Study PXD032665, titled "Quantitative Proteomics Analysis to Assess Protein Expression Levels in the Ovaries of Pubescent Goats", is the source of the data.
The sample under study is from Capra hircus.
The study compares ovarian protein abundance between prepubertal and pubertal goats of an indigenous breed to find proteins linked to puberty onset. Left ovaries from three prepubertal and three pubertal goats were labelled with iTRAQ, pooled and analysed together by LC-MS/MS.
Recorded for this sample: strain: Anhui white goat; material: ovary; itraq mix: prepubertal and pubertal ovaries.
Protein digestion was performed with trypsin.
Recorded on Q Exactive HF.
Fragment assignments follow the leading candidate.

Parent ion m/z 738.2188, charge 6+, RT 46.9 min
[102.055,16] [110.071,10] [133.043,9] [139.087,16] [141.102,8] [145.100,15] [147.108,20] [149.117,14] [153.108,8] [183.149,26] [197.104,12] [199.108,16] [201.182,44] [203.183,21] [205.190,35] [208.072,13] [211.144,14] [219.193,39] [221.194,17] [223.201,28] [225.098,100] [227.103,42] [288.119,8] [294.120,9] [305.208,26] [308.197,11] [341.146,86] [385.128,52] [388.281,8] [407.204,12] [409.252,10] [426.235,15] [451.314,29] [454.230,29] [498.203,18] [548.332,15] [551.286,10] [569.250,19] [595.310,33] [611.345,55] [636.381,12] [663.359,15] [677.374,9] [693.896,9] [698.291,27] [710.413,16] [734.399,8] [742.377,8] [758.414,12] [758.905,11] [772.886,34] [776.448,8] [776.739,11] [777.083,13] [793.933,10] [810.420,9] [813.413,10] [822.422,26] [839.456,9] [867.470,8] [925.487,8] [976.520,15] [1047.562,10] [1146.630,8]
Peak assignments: 225.098 [b2] | 341.146 [internal-PEN] | 611.345 [y2] | 385.128 [b3] | 772.886 [b11 2+] | 595.310 [internal-PPLTAD] | 454.230 [internal-PENL] | 451.314 [y1] | 698.291 [b6] | 822.422 [b12 2+] | 569.250 [b5] | 710.413 [y3] | 102.055 [imm E] | 663.359 [internal-DK[iTRAQ8plex]D] | 636.381 [y5 2+] | 197.104 [a2] | 758.414 [y7 2+] | 776.739 [y15 3+] | 308.197 [internal-LPP] | 110.071 [imm H] | 813.413 [b12-H2O 2+] | 793.933 [y8 2+] | 693.896 [y6 2+] | 839.456 [y4] | 133.043 [imm C(cam)] | 677.374 [internal-EDK[iTRAQ8plex]] | 776.448 [internal-IDK[iTRAQ8plex]D] | 867.470 [y9 2+] | 288.119 [internal-TAD] | 734.399 [internal-DK[iTRAQ8plex]DA]
Putative peptide: SHC[Carbamidomethyl]IAEIDK[iTRAQ8plex]DAVPENLPPLTADFAEDK[iTRAQ8plex]EVC[Carbamidomethyl]K[iTRAQ8plex]
Confidence in the match: very strong
PTMs: carbamidomethylation on C3, an iTRAQ 8-plex tag on K9, an iTRAQ 8-plex tag on K27, carbamidomethylation on C30 and an iTRAQ 8-plex tag on K31
Monoisotopic mass: 4423.2808 Da
Precursor mass error: -2.6 ppm
Share of listed intensity explained: 54%
Cleavages seen: 16 of 30
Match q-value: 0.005
Neutral mass: 4423.269 Da